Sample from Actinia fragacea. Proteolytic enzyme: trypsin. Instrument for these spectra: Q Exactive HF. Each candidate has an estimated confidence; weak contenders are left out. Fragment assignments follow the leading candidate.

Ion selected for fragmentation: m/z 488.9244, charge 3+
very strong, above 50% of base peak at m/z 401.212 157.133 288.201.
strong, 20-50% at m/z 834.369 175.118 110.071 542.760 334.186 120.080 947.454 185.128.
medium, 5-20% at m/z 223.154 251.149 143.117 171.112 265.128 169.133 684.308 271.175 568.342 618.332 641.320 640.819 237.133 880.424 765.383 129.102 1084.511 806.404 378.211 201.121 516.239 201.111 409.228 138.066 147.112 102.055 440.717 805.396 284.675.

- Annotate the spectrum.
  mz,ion
175.118,y1 +R
401.212,y3 +PE
201.111,y3(2+)
516.239,y4 +D
834.369,y7 +GNF
947.454,y8 +I
1084.511,y9 +H
542.760,y9(2+)
640.819,y11(2+) +PV
185.128,b2 +AL
157.133,a2
143.117,IG-28 internal
171.112,IG internal
223.154,HI-28 internal
237.133,VH internal
251.149,HI internal
334.186,PVH internal
618.332,PVHIGN internal
102.055,imm. E
110.071,imm. H
120.080,imm. F
641.320,y11(2+) 13C

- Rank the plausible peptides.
  ALPVHIGNFDPER
How sure: very high, 99%

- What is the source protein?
  Uncharacterized protein LOC116298000 (LOC116298000, A0A6P8IBK4, Actinia tenebrosa), residues 160 to 172.

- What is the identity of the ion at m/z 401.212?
  The peak at m/z 401.212 belongs to y3, i.e. the last 3 residues (PER), charge 1+.